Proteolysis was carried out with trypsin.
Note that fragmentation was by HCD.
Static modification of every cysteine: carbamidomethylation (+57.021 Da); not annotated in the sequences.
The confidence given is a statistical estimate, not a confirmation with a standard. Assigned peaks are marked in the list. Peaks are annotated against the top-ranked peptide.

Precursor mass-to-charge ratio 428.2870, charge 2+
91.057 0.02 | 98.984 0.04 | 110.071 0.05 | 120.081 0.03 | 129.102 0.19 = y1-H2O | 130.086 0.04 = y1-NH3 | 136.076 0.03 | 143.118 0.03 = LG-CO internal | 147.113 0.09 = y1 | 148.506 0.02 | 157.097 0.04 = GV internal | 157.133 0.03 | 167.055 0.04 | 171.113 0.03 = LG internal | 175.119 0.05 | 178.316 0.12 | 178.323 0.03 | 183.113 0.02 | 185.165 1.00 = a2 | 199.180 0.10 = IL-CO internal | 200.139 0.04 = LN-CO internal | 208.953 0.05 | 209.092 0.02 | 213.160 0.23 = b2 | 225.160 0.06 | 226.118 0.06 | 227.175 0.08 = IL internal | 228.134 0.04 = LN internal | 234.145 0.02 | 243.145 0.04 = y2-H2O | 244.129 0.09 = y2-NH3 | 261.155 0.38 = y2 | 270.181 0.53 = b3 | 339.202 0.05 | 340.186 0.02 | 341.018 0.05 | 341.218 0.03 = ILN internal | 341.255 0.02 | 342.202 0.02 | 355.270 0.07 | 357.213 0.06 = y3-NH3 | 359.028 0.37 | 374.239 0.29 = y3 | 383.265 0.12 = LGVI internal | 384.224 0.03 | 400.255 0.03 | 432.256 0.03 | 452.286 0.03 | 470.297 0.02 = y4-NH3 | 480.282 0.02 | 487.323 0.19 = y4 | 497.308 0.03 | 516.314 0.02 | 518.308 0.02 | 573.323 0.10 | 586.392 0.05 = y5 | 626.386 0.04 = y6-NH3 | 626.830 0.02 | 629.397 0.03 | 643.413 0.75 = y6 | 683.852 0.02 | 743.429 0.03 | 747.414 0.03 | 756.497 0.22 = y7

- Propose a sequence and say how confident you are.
  VLGVILNK
Certainty: 0.99